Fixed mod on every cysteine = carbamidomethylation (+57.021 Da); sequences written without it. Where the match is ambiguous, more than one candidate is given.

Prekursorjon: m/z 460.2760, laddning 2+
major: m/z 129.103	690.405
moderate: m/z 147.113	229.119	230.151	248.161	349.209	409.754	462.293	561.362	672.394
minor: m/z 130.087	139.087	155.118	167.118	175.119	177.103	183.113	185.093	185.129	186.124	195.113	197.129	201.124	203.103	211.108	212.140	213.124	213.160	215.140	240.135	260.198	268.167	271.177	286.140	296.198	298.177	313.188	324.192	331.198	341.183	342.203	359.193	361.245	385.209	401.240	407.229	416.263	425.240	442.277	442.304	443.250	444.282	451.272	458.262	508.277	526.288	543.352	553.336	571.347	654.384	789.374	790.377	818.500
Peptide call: TKEVITTK - 99%
PTMs: none
Calculated mass: 918.5386 Da
Precursor mass error: -1.2 ppm
Protein match: Titin (TTN, Q8WZ42)
Position in protein: 495-502
Species: Homo sapiens
Observed mass: 918.537 Da
Residues whose order the peaks leave open: none
Marked peaks:
m/z 129.103: y1-H2O
m/z 690.405: y6
m/z 349.209: y3
m/z 230.151: b2
m/z 248.161: y2
m/z 561.362: y5
m/z 462.293: y4
m/z 147.113: y1
m/z 672.394: b6
m/z 409.754: y7++
m/z 229.119: int EV
m/z 359.193: b3
m/z 401.240: y7-NH3++
m/z 212.140: b2-H2O
m/z 130.087: y1-NH3
m/z 342.203: int EVI
m/z 213.124: b2-NH3
m/z 341.183: b3-H2O
m/z 201.124: int EV-CO
m/z 458.262: b4
m/z 654.384: b6-H2O
m/z 818.500: y7
m/z 443.250: int EVIT
m/z 331.198: a3
m/z 215.140: int IT
m/z 571.347: b5
m/z 451.272: parent-H2O++
m/z 324.192: int EVI-H2O
m/z 543.352: y5-H2O
m/z 444.282: y4-H2O
m/z 185.093: int TT-H2O
m/z 213.160: int VI
m/z 211.108: int EV-H2O
m/z 203.103: int TT
m/z 553.336: b5-H2O
m/z 197.129: int IT-H2O

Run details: The sample was obtained from Homo sapiens. Sample conditions: clinical group: histologically normal; time: adult; material: heart; extract: SDS-PAGE gel protein fractionation; method: gel fractionation, LTQ Orbitrap Elite; fraction: 02. Digestion was done with trypsin. The technique used to fragment the peptides was HCD.